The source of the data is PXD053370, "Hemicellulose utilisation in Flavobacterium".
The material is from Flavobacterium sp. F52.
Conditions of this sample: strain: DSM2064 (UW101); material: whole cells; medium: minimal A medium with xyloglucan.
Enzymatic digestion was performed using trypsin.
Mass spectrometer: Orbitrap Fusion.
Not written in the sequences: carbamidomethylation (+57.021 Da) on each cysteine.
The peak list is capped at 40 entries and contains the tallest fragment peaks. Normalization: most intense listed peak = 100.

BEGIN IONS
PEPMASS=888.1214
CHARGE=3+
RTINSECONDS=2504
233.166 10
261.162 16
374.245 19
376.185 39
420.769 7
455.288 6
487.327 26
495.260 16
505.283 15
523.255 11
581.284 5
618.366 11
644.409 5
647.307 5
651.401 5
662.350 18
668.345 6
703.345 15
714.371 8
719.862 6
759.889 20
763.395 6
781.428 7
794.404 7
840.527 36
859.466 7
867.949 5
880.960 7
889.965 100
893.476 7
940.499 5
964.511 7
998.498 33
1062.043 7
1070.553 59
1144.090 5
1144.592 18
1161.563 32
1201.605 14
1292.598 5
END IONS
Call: LFDFPYYQQETYNLPVALANKK
P(correct): 0.90
Close rivals: none in contention
PTMs: none; Precursor mass error: -2.1 ppm; Explained intensity: 36%; Backbone bonds with an ion: 6 of 21; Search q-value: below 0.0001; Observed mass: 2661.342 Da
Fragment annotation: 644.409: y6, 840.527: y8, 420.769: y8++, 940.499: y16++, 1070.553: y18++, 1144.090: y19++, 1201.605: y20++, 261.162: b2, 376.185: b3, 523.255: b4, 1062.043: y18-NH3++, 233.166: a2, 495.260: a4